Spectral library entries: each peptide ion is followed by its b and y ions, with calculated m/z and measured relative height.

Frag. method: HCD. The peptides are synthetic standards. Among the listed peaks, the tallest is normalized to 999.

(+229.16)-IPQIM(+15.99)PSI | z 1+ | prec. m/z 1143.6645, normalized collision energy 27
801.417 = 999 [y7]
828.485 = 420 [b5]
343.254 = 370 [b1]
681.450 = 350 [b4]
568.366 = 140 [b3]
316.187 = 90 [y3]
463.222 = 80 [y4]
576.306 = 30 [y5]
1012.570 = 30 [b7]
440.307 = 20 [b2]
925.538 = 10 [b6]

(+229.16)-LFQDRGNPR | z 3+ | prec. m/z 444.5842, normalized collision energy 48
343.254 = 999 [b1]
175.119 = 589 [y1]
272.172 = 490 [y2]
443.236 = 450 [y4]
490.323 = 280 [b2]
300.172 = 230 [y5++]
445.258 = 90 [b5++]
733.408 = 90 [b4]
386.215 = 80 [y3]
618.381 = 60 [b3]
530.790 = 40 [b7++]
473.769 = 30 [b6++]
421.715 = 20 [y7++]
495.249 = 20 [y8++]
222.122 = 10 [y4++]

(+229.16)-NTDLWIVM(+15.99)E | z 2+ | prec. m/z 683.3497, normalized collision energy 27
972.535 = 999 [b6]
859.451 = 969 [b5]
1071.604 = 689 [b7]
295.096 = 599 [y2]
673.372 = 340 [b4]
394.164 = 250 [y3]
560.288 = 110 [b3]
507.248 = 40 [y4]
693.328 = 20 [y5]
148.060 = 10 [y1]

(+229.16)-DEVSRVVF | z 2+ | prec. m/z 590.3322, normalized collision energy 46
474.240 = 999 [b2]
573.308 = 589 [b3]
408.724 = 320 [b5++]
345.197 = 310 [b1]
660.340 = 310 [b4]
835.467 = 240 [y7]
166.086 = 90 [y1]
706.425 = 90 [y6]
265.155 = 60 [y2]
607.356 = 60 [y5]
520.324 = 40 [y4]
458.258 = 20 [b6++]
507.793 = 20 [b7++]

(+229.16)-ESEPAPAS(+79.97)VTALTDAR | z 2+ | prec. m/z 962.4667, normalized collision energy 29
246.156 = 999 [y2]
575.287 = 829 [b3]
743.377 = 360 [b5]
359.213 = 300 [b1]
846.468 = 160 [y8]
747.400 = 130 [y7]
175.119 = 120 [y1]
446.245 = 90 [b2]
462.231 = 90 [y4]
646.352 = 90 [y6]
1181.556 = 90 [y11]
1349.619 = 80 [b11]
361.183 = 70 [y3]
911.467 = 70 [b7]
672.340 = 50 [b4]
1678.777 = 40 [b14]
591.282 = 30 [y11++]
1563.750 = 30 [b13]

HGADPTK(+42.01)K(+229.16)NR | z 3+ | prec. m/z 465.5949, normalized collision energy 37
507.816 = 999 [y6++]
629.359 = 380 [y9++]
381.152 = 230 [b4]
195.088 = 160 [b2]
600.849 = 60 [y8++]
175.119 = 50 [y1]
266.125 = 40 [b3]
565.330 = 30 [y7++]
289.162 = 10 [y2]
459.290 = 10 [y5++]

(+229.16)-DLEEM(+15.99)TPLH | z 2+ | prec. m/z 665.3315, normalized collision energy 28
156.077 = 999 [y1]
1174.586 = 589 [b8]
964.449 = 480 [b6]
366.214 = 390 [y3]
716.366 = 200 [b4]
863.402 = 160 [b5]
587.324 = 130 [b3]
345.197 = 60 [b1]
467.261 = 60 [y4]
269.161 = 50 [y2]
458.281 = 30 [b2]
614.297 = 30 [y5]
985.466 = 30 [y8]
1061.502 = 30 [b7]
743.339 = 20 [y6]

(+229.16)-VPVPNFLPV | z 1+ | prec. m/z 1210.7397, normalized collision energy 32
525.360 = 999 [b3]
329.239 = 909 [b1]
883.524 = 410 [b6]
996.608 = 400 [b7]
426.291 = 220 [b2]
686.387 = 160 [y6]
736.456 = 160 [b5]
215.139 = 110 [y2]
882.508 = 90 [y8]
328.223 = 30 [y3]

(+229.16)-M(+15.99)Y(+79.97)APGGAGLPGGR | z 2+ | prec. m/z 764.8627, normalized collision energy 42
386.215 = 999 [y4]
838.453 = 649 [y10]
175.119 = 360 [y1]
684.379 = 240 [y8]
909.490 = 220 [y11]
556.320 = 160 [y6]
499.299 = 120 [y5]
691.272 = 110 [b3]
1152.520 = 110 [y12]
377.206 = 100 [b1]
741.400 = 100 [y9]
232.140 = 80 [y2]
627.357 = 80 [y7]
289.162 = 70 [y3]
620.235 = 70 [b2]
1030.427 = 40 [b8]
902.368 = 20 [b6]

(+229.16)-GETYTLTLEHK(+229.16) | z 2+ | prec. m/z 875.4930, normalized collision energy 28
513.335 = 999 [y2]
376.276 = 929 [y1]
1237.651 = 619 [b9]
856.509 = 519 [y5]
995.525 = 400 [b7]
517.282 = 340 [b3]
894.477 = 310 [b6]
969.593 = 310 [y6]
416.234 = 300 [b2]
680.345 = 300 [b4]
781.393 = 300 [b5]
1374.710 = 270 [b10]
642.377 = 250 [y3]
1070.641 = 230 [y7]
1108.609 = 200 [b8]
1334.752 = 180 [y9]
755.461 = 160 [y4]

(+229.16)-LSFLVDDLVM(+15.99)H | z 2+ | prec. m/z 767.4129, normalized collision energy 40
156.077 = 999 [y1]
1019.561 = 699 [b7]
690.439 = 619 [b4]
577.355 = 440 [b3]
343.254 = 250 [b1]
303.112 = 240 [y2]
430.286 = 230 [b2]
904.534 = 170 [b6]
789.507 = 160 [b5]
1132.645 = 140 [b8]
402.181 = 30 [y3]
1231.714 = 20 [b9]

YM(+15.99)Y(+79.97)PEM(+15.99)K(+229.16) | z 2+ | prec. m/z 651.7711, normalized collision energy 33
749.406 = 999 [y4]
554.136 = 659 [b3]
311.106 = 649 [b2]
375.207 = 370 [y4++]
496.722 = 310 [y5++]
992.436 = 300 [y5]
376.276 = 260 [y1]
523.311 = 170 [y2]
570.239 = 100 [y6++]
780.231 = 20 [b5]